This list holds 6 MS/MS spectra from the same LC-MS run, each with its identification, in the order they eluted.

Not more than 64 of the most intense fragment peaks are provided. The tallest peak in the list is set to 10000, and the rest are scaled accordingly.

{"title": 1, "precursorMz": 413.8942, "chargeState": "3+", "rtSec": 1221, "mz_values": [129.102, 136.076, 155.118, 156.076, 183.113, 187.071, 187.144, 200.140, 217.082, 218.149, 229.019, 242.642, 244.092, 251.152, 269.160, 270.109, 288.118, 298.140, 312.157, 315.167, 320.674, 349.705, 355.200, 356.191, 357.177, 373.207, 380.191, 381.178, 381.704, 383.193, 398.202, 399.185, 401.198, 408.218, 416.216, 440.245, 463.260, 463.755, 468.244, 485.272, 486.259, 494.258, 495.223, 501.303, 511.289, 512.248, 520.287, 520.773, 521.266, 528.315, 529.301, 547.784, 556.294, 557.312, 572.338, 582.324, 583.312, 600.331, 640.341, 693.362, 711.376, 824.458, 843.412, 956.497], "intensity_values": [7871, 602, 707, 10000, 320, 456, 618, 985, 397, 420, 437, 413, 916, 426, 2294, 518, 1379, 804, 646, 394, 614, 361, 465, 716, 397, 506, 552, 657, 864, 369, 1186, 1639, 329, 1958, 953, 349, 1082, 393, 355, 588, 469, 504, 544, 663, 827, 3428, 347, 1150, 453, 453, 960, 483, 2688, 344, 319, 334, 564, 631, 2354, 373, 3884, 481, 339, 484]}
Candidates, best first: {"KADTIAKNELH": "very high"}
Mass error: -0.9 ppm
Labelled peaks: y1 at 156.076, y2 at 269.160, y3 at 398.202, y4 at 512.248, y5 at 640.341, y5++ at 320.674, y6 at 711.376, y6++ at 356.191, y7 at 824.458, y8++ at 463.260, y9++ at 520.773, y10++ at 556.294, b2 at 200.140, b3 at 315.167, b4 at 416.216, b5 at 529.301, b6 at 600.331, b9++ at 486.259, y2-H2O at 251.152, y3-H2O at 380.191, y4-NH3 at 495.223, y5-NH3++ at 312.157, y6-H2O at 693.362, y10-NH3++ at 547.784, b2-NH3 at 183.113, b3-NH3 at 298.140, b4-NH3 at 399.185, b5-H2O at 511.289, b6-H2O at 582.324, b6-NH3 at 583.312, a5 at 501.303, a6 at 572.338, prec-NH3+++ at 408.218, int(AD) at 187.071, int(DT) at 217.082, int(NE) at 244.092, int(ADT-H2O) at 270.109, int(ADT) at 288.118, int(NEL) at 357.177, int(KNEL) at 485.272

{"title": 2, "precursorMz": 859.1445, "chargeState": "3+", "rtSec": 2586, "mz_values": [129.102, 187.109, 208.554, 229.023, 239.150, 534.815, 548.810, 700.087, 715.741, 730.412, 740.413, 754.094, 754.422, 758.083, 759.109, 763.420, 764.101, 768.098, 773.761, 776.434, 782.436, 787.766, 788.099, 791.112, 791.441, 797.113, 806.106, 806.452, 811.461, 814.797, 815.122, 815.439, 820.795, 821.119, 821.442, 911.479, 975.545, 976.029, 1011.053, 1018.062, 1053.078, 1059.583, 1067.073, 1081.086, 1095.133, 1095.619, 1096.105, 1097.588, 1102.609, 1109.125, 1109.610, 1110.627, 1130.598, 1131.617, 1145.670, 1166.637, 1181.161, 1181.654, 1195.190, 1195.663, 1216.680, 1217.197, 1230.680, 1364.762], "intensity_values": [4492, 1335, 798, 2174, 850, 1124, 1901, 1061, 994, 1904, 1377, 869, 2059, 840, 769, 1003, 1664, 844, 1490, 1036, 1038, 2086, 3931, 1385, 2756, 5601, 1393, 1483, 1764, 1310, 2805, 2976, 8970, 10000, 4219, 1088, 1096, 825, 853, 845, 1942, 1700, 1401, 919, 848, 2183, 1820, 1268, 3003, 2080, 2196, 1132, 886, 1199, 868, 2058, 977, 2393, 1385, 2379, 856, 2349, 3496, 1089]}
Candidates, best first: {"KQVSGPERTIPITREEKPAVTAAP": "high"}
Mass error: -0.5 ppm
Labelled peaks: y2 at 187.109, y14++ at 740.413, y20++ at 1067.073, y22+++ at 773.761, b10++ at 548.810, b16++ at 911.479, b17++ at 975.545, b19++ at 1059.583, b20++ at 1109.125, b23++ at 1230.680, y13-H2O at 1364.762, b2-H2O at 239.150

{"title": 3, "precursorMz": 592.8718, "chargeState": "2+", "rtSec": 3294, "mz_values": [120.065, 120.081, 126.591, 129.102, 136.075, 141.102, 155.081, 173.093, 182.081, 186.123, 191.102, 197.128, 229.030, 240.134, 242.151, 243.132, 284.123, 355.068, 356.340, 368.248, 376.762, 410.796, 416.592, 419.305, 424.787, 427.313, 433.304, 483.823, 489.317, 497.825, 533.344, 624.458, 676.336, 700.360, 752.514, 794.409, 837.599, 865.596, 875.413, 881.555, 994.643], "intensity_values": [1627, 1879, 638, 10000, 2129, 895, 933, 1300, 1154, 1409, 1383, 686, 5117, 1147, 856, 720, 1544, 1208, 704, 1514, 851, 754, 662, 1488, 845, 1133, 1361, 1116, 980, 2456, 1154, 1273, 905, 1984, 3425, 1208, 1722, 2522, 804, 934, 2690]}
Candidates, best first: {"KRLLLQLEAT": "very high"}
Mass error: +0.2 ppm
Labelled peaks: y1 at 120.065, y2 at 191.102, b5 at 624.458, b6 at 752.514, b6++ at 376.762, b7 at 865.596, b7++ at 433.304, b8 at 994.643, b8++ at 497.825, b9++ at 533.344, y2-H2O at 173.093, b6-NH3++ at 368.248, b7-NH3++ at 424.787, b8-NH3++ at 489.317, a7 at 837.599

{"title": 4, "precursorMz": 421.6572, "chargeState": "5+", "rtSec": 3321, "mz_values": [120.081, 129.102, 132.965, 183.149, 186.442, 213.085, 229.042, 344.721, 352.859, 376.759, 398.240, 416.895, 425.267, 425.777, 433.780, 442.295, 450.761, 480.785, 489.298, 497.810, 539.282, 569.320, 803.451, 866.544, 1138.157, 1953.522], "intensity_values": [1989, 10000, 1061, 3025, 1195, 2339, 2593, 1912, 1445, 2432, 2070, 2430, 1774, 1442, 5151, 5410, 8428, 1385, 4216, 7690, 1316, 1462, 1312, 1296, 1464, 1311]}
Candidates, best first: {"KQLRLINQPLPDLKNVKS": "high"}
Mass error: -1.5 ppm
Labelled peaks: y6++ at 344.721, y7 at 803.451, y8++ at 450.761, b6++ at 376.759, b7 at 866.544, b7++ at 433.780, b8++ at 497.810, b2-H2O++ at 120.081, b7-NH3++ at 425.267, b8-NH3++ at 489.298, int(PD) at 213.085

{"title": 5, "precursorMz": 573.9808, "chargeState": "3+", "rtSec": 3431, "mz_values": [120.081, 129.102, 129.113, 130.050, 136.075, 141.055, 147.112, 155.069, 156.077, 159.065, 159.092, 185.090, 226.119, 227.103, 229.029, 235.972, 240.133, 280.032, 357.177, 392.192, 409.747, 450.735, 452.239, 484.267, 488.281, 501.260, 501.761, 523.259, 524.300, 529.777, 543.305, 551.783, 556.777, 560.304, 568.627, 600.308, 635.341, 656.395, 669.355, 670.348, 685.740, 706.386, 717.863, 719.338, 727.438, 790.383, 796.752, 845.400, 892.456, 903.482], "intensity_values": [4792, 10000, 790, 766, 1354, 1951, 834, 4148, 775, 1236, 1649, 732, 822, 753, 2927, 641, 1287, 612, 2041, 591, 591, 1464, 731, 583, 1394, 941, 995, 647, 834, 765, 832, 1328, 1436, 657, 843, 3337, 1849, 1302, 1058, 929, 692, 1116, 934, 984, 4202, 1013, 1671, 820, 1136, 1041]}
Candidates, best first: {"KKISEIEDAAFLARE": "high"}
Mass error: +0.2 ppm
Labelled peaks: y4 at 488.281, y5 at 635.341, y6 at 706.386, y8 at 892.456, b2++ at 129.102, b10++ at 543.305, y1-H2O at 130.050, imm(F) at 120.081, imm(R) at 129.113

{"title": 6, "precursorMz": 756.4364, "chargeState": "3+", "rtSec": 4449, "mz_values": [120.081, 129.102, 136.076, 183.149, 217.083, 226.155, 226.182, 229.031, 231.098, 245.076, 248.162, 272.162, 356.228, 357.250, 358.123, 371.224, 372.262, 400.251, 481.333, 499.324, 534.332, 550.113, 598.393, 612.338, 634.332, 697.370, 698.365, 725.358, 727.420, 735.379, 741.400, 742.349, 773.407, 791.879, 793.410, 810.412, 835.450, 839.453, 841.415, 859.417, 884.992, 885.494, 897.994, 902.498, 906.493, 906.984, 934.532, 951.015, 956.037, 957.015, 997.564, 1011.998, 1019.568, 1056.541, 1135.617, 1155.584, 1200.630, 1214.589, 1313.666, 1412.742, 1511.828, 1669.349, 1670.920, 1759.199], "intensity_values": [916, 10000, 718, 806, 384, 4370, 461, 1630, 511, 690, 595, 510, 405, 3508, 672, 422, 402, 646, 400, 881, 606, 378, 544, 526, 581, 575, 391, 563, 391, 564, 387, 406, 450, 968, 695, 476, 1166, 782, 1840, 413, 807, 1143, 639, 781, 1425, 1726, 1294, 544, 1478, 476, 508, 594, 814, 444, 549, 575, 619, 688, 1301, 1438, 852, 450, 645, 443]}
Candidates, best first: {"KTAVVVGTITDDVRVQEVPKL": "high"}
Mass error: -1.0 ppm
Labelled peaks: y3 at 357.250, y9++ at 534.332, y13 at 1511.828, y15++ at 835.450, y16++ at 884.992, y17++ at 934.532, y19++ at 1019.568, b4 at 400.251, b5 at 499.324, b6 at 598.393, b12 at 1200.630, b17++ at 906.493, b18++ at 956.037, b17-NH3++ at 897.994, a4 at 372.262, int(TAV) at 272.162, y16++ 13C at 885.494

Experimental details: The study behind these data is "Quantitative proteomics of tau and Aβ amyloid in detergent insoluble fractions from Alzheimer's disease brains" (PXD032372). Biological source: Homo sapiens. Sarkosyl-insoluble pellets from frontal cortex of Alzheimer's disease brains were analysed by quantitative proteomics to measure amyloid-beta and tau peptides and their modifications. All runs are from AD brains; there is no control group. The sample: material: frontal cortex; clinical group: Alzheimer's disease. The sample was digested using Lys-N. Which instrument and fragmentation? Orbitrap Eclipse and HCD.